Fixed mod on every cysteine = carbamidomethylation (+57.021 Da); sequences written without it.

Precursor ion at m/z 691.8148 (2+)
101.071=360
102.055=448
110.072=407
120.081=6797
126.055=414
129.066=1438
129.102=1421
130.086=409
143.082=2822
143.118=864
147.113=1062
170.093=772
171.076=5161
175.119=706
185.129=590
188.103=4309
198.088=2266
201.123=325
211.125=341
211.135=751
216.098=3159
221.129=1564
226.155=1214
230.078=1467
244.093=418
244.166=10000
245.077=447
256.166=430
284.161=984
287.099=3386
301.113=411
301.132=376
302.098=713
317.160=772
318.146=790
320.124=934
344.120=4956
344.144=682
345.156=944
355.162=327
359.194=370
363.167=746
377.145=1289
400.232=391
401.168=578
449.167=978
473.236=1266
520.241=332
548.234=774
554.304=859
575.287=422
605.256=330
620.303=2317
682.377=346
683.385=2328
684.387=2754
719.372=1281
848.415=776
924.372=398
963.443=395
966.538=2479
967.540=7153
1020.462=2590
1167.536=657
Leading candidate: NTFGDEVFNDPK
Chance of being right: 0.99
Elemental formula: C61H87N15O22
Matched intensity: 51%
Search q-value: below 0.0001
Observed mass: 1381.615 Da
Specificity: one end was not made by the enzyme
Order taken from the database: N1-T2
Matched peaks: imm(E) = 102.055, imm(F) = 120.081, y1-H2O = 129.102, y1-NH3 = 130.086, y1 = 147.113, a2 = 188.103, b2-H2O = 198.088, b2 = 216.098, y2-H2O = 226.155, int. ND = 230.078, y2 = 244.166, int. DE = 245.077, int. GDE = 302.098, int. FGD = 320.124, int. DEV = 344.144, b3-H2O = 345.156, y3 = 359.194, b3 = 363.167, int. FND = 377.145, int. GDEV = 401.168, int. FGDE = 449.167, y4 = 473.236, y5 = 620.303, y6 = 719.372, y7 = 848.415, y8 = 963.443, y9 = 1020.462, y10 = 1167.536

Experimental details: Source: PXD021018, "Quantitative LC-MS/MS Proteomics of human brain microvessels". Sample source (organism): Homo sapiens. Label-free quantitative proteomics of microvessels isolated from human brain samples to measure drug-metabolizing enzymes, transporters and other proteins for use in physiologically based pharmacokinetic models. The samples are individual donor brains. Conditions of this sample: material: brain microvessels; extract: tryptic peptides (FASP). Enzyme used for proteolysis: trypsin. The mass spectrometer used was Q Exactive HF, with HCD as the fragmentation method.